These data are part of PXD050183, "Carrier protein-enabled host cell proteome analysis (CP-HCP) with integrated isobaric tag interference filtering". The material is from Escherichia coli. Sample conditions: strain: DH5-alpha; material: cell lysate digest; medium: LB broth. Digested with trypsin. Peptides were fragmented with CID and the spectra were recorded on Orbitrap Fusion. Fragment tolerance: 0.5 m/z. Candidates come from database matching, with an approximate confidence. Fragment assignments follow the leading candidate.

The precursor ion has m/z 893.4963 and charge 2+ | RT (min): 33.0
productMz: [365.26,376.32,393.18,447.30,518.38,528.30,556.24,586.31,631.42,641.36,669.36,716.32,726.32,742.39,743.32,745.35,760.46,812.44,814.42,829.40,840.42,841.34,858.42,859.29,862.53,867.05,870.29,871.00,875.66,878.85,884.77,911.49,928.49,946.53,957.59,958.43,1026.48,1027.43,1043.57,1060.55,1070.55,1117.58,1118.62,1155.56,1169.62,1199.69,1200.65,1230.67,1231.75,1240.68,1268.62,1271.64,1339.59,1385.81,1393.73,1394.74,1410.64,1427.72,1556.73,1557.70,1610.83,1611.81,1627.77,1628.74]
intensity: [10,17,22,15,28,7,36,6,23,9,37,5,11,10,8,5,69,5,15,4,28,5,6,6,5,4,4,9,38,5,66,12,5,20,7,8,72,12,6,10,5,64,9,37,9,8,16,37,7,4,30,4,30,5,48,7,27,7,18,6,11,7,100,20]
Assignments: 376.32: y1 +K(tmt) | 447.30: y2 +A | 518.38: y3 +A | 631.42: y4 +I | 760.46: y5 +E | 875.66: y6 +D | 946.53: y7 +A | 1060.55: y8 +N | 1117.58: y9 +G | 1230.67: y10 +L | 1393.73: y11 +Y | 393.18: b1 +(tmt)-Y | 556.24: b2 +Y | 669.36: b3 +L | 726.32: b4 +G | 840.42: b5 +N | 911.49: b6 +A | 1026.48: b7 +D | 1155.56: b8 +E | 1268.62: b9 +I | 1339.59: b10 +A | 1410.64: b11 +A | 742.39: y5-H2O | 858.42: y6-NH3 | 928.49: y7-H2O | 1043.57: y8-NH3 | 365.26: a1 | 528.30: a2 | 641.36: a3 | 812.44: a5 | 1240.68: a9 | 884.77: parent-H2O(2+) | 841.34: b5 M+1 | 1027.43: b7 M+1 | 1118.62: y9 M+1 | 1231.75: y10 M+1 | 1394.74: y11 M+1
Likeliest peptide: (tmt)-YYLGNADEIAAK(tmt) (very high)
PTMs: a TMT 6/10/11-plex tag on the N-terminus and a TMT 6/10/11-plex tag on K12; Chemical formula: C76[13C]8H130N16[15N]2O24; Calculated monoisotopic mass: 1784.9714 Da; Error: +3.7 ppm; Matched intensity: 74%; Source protein: 2,3-bisphosphoglycerate-dependent phosphoglycerate mutase (gpmA, P62709); Residues: 228-239; Protein's organism: Escherichia coli; Precursor neutral mass: 1784.978 Da; Residues whose order the peaks leave open: none